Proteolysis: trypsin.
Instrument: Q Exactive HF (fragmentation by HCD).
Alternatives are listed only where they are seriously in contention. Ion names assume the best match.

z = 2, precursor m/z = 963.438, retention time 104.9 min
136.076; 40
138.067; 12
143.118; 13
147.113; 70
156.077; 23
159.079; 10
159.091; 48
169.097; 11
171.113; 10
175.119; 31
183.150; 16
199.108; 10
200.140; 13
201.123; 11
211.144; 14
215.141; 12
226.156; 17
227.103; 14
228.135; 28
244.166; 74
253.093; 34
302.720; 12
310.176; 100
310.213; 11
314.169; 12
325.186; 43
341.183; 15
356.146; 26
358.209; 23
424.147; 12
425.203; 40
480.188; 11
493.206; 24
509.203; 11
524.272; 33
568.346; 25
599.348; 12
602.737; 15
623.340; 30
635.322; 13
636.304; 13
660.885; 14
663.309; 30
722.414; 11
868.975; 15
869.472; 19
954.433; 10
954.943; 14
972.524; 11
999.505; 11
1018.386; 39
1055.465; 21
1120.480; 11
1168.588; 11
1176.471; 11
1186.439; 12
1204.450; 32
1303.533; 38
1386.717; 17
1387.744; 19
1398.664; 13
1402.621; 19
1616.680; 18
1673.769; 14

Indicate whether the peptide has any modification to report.
The answer is yes: deamidation on N2.

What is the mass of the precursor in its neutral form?
Take the m/z, subtract 1.00728, multiply what remains by 2, and you get 1924.861 Da.

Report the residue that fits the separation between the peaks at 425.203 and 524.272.
The residue mass of valine (V) is 99.068, which matches the gap of 99.069.

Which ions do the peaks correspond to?
147.113 = y1 | 310.176 = y2 | 425.203 = y3 | 524.272 = y4 | 623.340 = y5 | 722.414 = y6 | 1673.769 = y14 | 253.093 = b2 | 1018.386 = b9 | 602.737 = b10^2+ | 1303.533 = b11 | 480.188 = b5-18 | 954.433 = precursor-18^2+ | 314.169 = int VVD | 493.206 = int TYNN | 136.076 = imm Y | 159.091 = imm W | 954.943 = precursor-18^2+ M+1

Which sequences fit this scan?
HN(deam)SGTYNNEWVVVDYK
Confidence: 99%

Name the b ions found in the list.
b2, b9, b10 and b11.

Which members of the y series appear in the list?
y1, y2, y3, y4, y5, y6 and y14.